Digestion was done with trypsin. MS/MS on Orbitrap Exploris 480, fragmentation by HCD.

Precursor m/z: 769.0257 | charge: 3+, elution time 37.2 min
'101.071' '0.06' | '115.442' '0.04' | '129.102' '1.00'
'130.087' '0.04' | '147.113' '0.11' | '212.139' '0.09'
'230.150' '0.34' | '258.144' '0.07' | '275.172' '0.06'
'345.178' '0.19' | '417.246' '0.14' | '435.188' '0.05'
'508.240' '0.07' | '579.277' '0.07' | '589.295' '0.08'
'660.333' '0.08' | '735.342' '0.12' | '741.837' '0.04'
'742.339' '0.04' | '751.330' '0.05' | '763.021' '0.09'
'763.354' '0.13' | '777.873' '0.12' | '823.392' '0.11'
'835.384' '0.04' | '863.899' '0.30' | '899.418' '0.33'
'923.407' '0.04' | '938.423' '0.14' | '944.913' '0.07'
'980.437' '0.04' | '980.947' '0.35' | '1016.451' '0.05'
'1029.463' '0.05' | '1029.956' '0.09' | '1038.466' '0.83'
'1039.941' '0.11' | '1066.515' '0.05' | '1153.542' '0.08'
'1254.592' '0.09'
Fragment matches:
147.113: y1 +K
275.172: y2 +Q
417.246: y4 +AA
589.295: y6 +GD
660.333: y7 +A
823.392: y8 +Y
938.423: y9 +D
1066.515: y10 +K
1153.542: y11 +S
1254.592: y12 +T
777.873: y15 2+ +TAQ
835.384: y16 2+ +D
863.899: y17 2+ +G
899.418: y18 2+ +A
980.947: y19 2+ +Y
1038.466: y20 2+ +D
735.342: y21 3+ +K
230.150: b2 +TK
345.178: b3 +D
508.240: b4 +Y
579.277: b5 +A
751.330: b7 +GD
923.407: b9 +TA
741.837: b14 2+
944.913: b18 2+
980.437: b19 2+ +A
129.102: y1-H2O
130.087: y1-NH3
258.144: y2-NH3
1029.463: y20-H2O 2+
1029.956: y20-NH3 2+
212.139: b2-H2O
763.021: precursor-H2O 3+
763.354: precursor-NH3 3+
101.071: imm Q
742.339: b14 2+ 13C
ID: TKDYAGDTAQTSKDYAGDAAQK (near certain)
Error: +2.0 ppm
Bond coverage: 19 of 21
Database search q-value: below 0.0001
Neutral mass: 2304.055 Da